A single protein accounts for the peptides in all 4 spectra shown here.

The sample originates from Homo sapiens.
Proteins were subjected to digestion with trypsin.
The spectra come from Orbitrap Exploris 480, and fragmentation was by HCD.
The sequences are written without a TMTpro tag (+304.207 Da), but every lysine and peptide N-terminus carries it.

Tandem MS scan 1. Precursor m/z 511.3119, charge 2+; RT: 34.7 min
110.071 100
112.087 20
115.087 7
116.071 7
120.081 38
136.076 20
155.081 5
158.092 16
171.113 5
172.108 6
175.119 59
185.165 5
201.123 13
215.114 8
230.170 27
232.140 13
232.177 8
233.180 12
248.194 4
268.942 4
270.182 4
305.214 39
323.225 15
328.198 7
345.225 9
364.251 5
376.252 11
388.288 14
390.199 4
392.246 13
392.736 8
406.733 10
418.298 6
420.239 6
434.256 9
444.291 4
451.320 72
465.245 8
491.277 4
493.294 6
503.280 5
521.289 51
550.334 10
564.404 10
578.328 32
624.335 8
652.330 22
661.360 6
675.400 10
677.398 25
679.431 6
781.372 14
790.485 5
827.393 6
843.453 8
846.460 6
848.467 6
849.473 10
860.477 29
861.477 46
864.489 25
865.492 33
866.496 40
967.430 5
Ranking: {"CGLVIGR": 0.99}
Peak annotations:
110.071 100 ?
112.087 20 imm(R-NH3)
115.087 7 ?
116.071 7 ?
120.081 38 ?
136.076 20 ?
155.081 5 ?
158.092 16 y1-NH3+
171.113 5 ?
172.108 6 ?
175.119 59 y1+
185.165 5 ?
201.123 13 ?
215.114 8 y2-NH3+
230.170 27 ?
232.140 13 y2+
232.177 8 ?
233.180 12 ?
248.194 4 ?
268.942 4 ?
270.182 4 ?
305.214 39 whole tag
323.225 15 ?
328.198 7 y3-NH3+
345.225 9 y3+
364.251 5 ?
376.252 11 ?
388.288 14 ?
390.199 4 ?
392.246 13 ?
392.736 8 ?
406.733 10 ?
418.298 6 ?
420.239 6 ?
434.256 9 ?
444.291 4 y4+
451.320 72 ?
465.245 8 b2+
491.277 4 ?
493.294 6 ?
503.280 5 ?
521.289 51 ?
550.334 10 a3+
564.404 10 ?
578.328 32 b3+
624.335 8 ?
652.330 22 ?
661.360 6 ?
675.400 10 ?
677.398 25 b4+
679.431 6 ?
781.372 14 ?
790.485 5 b5+
827.393 6 ?
843.453 8 ?
846.460 6 ?
848.467 6 ?
849.473 10 ?
860.477 29 ?
861.477 46 ?
864.489 25 ?
865.492 33 ?
866.496 40 ?
967.430 5 ?

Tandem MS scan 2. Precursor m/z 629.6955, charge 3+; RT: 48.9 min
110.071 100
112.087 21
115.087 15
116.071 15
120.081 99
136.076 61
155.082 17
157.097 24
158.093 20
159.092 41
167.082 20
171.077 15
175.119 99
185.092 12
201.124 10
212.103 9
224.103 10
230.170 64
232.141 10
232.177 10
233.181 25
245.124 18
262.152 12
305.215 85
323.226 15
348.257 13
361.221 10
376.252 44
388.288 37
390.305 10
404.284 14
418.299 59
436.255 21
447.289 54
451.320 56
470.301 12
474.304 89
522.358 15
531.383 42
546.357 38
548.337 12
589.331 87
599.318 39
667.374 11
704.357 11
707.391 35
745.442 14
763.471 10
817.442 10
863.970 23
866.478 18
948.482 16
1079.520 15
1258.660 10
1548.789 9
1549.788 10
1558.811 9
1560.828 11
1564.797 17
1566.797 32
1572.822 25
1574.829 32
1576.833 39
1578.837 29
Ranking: {"AKMMLDDIVSR": 0.99}
Peak annotations:
110.071 100 ?
112.087 21 imm(R-NH3)
115.087 15 ?
116.071 15 ?
120.081 99 ?
136.076 61 ?
155.082 17 ?
157.097 24 ?
158.093 20 y1-NH3+
159.092 41 ?
167.082 20 ?
171.077 15 ?
175.119 99 y1+
185.092 12 ?
201.124 10 ?
212.103 9 ?
224.103 10 ?
230.170 64 ?
232.141 10 ?
232.177 10 ?
233.181 25 ?
245.124 18 y2-NH3+
262.152 12 y2+
305.215 85 whole tag
323.226 15 ?
348.257 13 a1+
361.221 10 y3+
376.252 44 b1+
388.288 37 ?
390.305 10 ?
404.284 14 ?
418.299 59 ?
436.255 21 ?
447.289 54 ?
451.320 56 ?
470.301 12 b3++
474.304 89 y4+
522.358 15 ?
531.383 42 ?
546.357 38 ?
548.337 12 ?
589.331 87 y5+
599.318 39 ?
667.374 11 ?
704.357 11 y6+
707.391 35 b7++
745.442 14 ?
763.471 10 ?
817.442 10 y7+
863.970 23 ?
866.478 18 ?
948.482 16 y8+
1079.520 15 y9+
1258.660 10 ?
1548.789 9 ?
1549.788 10 ?
1558.811 9 ?
1560.828 11 ?
1564.797 17 ?
1566.797 32 ?
1572.822 25 ?
1574.829 32 ?
1576.833 39 ?
1578.837 29 ?

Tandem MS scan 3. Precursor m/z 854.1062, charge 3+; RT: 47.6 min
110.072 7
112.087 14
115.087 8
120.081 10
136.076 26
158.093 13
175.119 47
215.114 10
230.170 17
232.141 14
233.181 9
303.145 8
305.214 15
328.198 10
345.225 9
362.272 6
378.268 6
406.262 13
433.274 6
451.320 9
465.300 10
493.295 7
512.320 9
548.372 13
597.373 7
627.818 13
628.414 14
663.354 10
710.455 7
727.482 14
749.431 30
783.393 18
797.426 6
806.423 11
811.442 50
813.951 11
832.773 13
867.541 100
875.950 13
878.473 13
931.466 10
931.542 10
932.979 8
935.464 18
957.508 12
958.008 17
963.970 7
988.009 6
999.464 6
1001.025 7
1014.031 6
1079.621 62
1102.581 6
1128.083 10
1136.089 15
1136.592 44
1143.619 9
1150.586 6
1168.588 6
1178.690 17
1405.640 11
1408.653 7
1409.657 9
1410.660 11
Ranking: {"TSM[Oxidation]TEEYRVPDGM[Oxidation]VGLIIGR": 0.99}
Peak annotations:
110.072 7 ?
112.087 14 imm(R-NH3)
115.087 8 ?
120.081 10 ?
136.076 26 imm(Y)
158.093 13 y1-NH3+
175.119 47 y1+
215.114 10 y2-NH3+
230.170 17 ?
232.141 14 y2+
233.181 9 ?
303.145 8 ?
305.214 15 whole tag
328.198 10 y3-NH3+
345.225 9 y3+
362.272 6 ?
378.268 6 a1+
406.262 13 b1+
433.274 6 ?
451.320 9 ?
465.300 10 a2+
493.295 7 b2+
512.320 9 ?
548.372 13 ?
597.373 7 ?
627.818 13 ?
628.414 14 y6+
663.354 10 ?
710.455 7 y7-NH3+
727.482 14 y7+
749.431 30 ?
783.393 18 ?
797.426 6 ?
806.423 11 b5-CH4SO+
811.442 50 ?
813.951 11 ?
832.773 13 parent-CH4SO+++
867.541 100 y9-CH4SO+
875.950 13 ?
878.473 13 ?
931.466 10 ?
931.542 10 y9+
932.979 8 ?
935.464 18 b6-CH4SO+
957.508 12 ?
958.008 17 ?
963.970 7 ?
988.009 6 ?
999.464 6 b6+
1001.025 7 ?
1014.031 6 ?
1079.621 62 y11-CH4SO+
1102.581 6 ?
1128.083 10 ?
1136.089 15 ?
1136.592 44 ?
1143.619 9 y11+
1150.586 6 ?
1168.588 6 ?
1178.690 17 y12-CH4SO+
1405.640 11 ?
1408.653 7 ?
1409.657 9 ?
1410.660 11 ?

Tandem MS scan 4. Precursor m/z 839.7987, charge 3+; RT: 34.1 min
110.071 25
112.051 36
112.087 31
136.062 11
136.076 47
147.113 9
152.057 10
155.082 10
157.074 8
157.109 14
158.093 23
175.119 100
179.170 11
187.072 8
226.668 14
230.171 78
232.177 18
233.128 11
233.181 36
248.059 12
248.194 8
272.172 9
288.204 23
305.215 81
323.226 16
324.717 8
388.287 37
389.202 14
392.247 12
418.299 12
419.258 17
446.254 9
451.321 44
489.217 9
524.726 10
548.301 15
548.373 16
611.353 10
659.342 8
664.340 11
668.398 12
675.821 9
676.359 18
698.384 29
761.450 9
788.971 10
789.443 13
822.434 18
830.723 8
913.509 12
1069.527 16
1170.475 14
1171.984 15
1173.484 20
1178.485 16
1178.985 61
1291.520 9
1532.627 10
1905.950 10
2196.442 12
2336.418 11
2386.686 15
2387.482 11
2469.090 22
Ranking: {"GGEQINKIQQDSGCK": 0.99}
Peak annotations:
110.071 25 ?
112.051 36 ?
112.087 31 ?
136.062 11 ?
136.076 47 ?
147.113 9 ?
152.057 10 ?
155.082 10 ?
157.074 8 ?
157.109 14 ?
158.093 23 ?
175.119 100 ?
179.170 11 ?
187.072 8 ?
226.668 14 ?
230.171 78 ?
232.177 18 ?
233.128 11 ?
233.181 36 ?
248.059 12 ?
248.194 8 ?
272.172 9 ?
288.204 23 ?
305.215 81 whole tag
323.226 16 ?
324.717 8 ?
388.287 37 ?
389.202 14 ?
392.247 12 ?
418.299 12 ?
419.258 17 b2+
446.254 9 ?
451.321 44 y1+
489.217 9 ?
524.726 10 ?
548.301 15 b3+
548.373 16 ?
611.353 10 y3+
659.342 8 ?
664.340 11 ?
668.398 12 b7++
675.821 9 ?
676.359 18 b4+
698.384 29 y4+
761.450 9 a5+
788.971 10 b9++
789.443 13 b5+
822.434 18 ?
830.723 8 ?
913.509 12 ?
1069.527 16 y7+
1170.475 14 ?
1171.984 15 ?
1173.484 20 ?
1178.485 16 ?
1178.985 61 ?
1291.520 9 ?
1532.627 10 ?
1905.950 10 ?
2196.442 12 ?
2336.418 11 ?
2386.686 15 ?
2387.482 11 ?
2469.090 22 ?

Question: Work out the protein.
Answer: Far upstream element-binding protein 2 (KHSRP, Q92945).

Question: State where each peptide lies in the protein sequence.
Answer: TSMTEEYRVPDGMVGLIIGR (143-162), GGEQINKIQQDSGCK (163-177), AKMMLDDIVSR (204-214), CGLVIGR (436-442).

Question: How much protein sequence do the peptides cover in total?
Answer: Residue count: 53 covered of 711 total (7%).